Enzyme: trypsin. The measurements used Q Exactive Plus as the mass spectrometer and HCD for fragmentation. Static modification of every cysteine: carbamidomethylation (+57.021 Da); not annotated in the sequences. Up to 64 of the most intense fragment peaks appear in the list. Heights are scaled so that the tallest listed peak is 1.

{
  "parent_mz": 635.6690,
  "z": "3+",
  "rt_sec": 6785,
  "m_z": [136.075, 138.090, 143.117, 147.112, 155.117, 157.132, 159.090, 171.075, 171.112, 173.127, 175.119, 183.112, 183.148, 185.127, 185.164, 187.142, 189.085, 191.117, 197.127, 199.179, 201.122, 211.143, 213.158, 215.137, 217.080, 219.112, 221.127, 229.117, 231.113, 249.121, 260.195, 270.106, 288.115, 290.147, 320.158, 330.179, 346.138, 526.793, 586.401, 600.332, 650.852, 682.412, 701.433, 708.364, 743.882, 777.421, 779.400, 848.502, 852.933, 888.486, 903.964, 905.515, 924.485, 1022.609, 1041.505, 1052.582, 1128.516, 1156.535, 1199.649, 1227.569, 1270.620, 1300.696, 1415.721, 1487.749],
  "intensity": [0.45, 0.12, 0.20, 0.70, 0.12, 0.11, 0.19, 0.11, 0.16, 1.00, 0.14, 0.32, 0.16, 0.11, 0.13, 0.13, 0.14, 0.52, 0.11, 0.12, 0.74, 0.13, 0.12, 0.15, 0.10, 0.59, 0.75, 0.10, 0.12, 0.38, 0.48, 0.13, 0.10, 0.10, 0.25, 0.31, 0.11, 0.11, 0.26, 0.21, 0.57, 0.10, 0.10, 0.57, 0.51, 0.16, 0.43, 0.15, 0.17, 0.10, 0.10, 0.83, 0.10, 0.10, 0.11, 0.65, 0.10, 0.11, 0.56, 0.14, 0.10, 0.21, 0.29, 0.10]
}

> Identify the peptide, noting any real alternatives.
  VTFAADTFFGFDRAVLK 99%

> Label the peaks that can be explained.
internal AV-28 143.117
y1 147.112
internal AV 171.112
a2 173.127
b2-18 183.112
internal VL-28 185.164
internal DT-28 189.085
internal FA-28 191.117
b2 201.122
internal VL 213.158
internal DT 217.080
internal FA 219.112
internal TF-28 221.127
internal TF-18 231.113
internal TF 249.121
y2 260.195
internal ADT-18 270.106
internal ADT 288.115
internal FAA 290.147
internal TFA 320.158
b3-18 330.179
y9^2+ 526.793
y5 586.401
y10^2+ 600.332
y11^2+ 650.852
y6 701.433
y12^2+ 708.364
y13^2+ 743.882
y14^2+ 779.400
y15^2+ 852.933
y8-17 888.486
y8 905.515
y9 1052.582
y10 1199.649
y11 1300.696
y12 1415.721

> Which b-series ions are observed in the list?
b2.

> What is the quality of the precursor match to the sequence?
Calc. m/z 635.6684, error +1.0 ppm.

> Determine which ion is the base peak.
The signal at m/z 173.127 corresponds to a2, namely the first 2 residues (VT), charge 1+, minus CO.

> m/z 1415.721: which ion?
m/z 1415.721, ion y12, the last 12 residues (DTFFGFDRAVLK), charge 1+.